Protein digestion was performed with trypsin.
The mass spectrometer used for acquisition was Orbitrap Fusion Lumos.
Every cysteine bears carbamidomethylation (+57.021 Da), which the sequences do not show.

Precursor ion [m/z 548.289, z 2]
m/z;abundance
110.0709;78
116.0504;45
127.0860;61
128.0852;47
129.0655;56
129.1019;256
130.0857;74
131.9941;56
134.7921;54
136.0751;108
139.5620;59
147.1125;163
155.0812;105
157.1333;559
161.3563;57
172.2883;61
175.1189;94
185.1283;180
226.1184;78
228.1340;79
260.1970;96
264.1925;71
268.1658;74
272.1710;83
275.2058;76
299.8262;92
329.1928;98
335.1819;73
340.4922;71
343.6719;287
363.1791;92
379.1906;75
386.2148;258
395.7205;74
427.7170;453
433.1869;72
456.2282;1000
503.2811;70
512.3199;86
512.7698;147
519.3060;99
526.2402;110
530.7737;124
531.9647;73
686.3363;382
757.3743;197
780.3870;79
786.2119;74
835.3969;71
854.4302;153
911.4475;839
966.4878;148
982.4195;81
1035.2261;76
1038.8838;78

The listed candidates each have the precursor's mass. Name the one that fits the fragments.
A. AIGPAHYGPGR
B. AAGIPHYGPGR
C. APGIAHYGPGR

AIGPAHYGPGR, listed as A. Ion matches (b and y): 13 for A, 6 for B and 9 for C.

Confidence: near certain, 99%
Assigned peaks: y1 = 175.1189; y3 = 329.1928; y4 = 386.2148; y6 = 686.3363; y6++ = 343.6719; y7 = 757.3743; y7++ = 379.1906; y8 = 854.4302; y8++ = 427.7170; y9 = 911.4475; y9++ = 456.2282; y10++ = 512.7698; b2 = 185.1283; a2 = 157.1333; internal GP-CO = 127.0860; internal GP = 155.0812; internal GPA = 226.1184; internal IGP = 268.1658; internal GPAH = 363.1791; internal PAHYG = 526.2402; imm. H = 110.0709; imm. Y = 136.0751